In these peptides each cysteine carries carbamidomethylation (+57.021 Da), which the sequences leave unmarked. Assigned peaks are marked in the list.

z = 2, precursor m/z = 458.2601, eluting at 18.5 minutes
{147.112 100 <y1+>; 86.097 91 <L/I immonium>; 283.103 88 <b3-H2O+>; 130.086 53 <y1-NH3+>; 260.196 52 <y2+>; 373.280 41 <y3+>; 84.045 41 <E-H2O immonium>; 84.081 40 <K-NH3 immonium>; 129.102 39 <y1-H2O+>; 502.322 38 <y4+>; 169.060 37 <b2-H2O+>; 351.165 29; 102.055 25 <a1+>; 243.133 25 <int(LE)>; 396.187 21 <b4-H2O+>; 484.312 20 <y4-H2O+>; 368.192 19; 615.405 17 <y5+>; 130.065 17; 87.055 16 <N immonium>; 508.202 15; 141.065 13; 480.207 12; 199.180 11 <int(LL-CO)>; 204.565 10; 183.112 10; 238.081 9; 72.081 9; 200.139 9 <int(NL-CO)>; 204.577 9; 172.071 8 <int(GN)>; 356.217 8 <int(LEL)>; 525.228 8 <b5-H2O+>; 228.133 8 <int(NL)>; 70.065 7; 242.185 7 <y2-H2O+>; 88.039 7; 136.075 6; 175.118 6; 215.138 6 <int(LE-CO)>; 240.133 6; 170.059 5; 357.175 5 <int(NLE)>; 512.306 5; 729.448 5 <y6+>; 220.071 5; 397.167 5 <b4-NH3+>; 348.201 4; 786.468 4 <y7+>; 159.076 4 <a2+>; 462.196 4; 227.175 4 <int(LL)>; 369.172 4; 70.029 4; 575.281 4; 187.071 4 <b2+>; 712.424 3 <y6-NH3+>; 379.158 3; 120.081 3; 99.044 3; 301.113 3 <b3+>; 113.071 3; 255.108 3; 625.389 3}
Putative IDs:
  EGNLELLK 0.99
Modifications: none; Calculated monoisotopic mass: 914.5073 Da; Mass error: -1.8 ppm; Matched intensity: 78%; Backbone bonds with an ion: 7 of 7; Source protein: Small ribosomal subunit protein mS35 (Mrps35, Q8BJZ4); Position in protein: 97-104; Protein's organism: Mus musculus; Observed mass: 914.506 Da; Order not shown by the fragments: none

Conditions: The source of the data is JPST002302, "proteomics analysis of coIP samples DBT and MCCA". Taxonomy: Mus musculus. Protein digestion was performed with trypsin. Fragmentation by HCD; spectra measured on Q Exactive.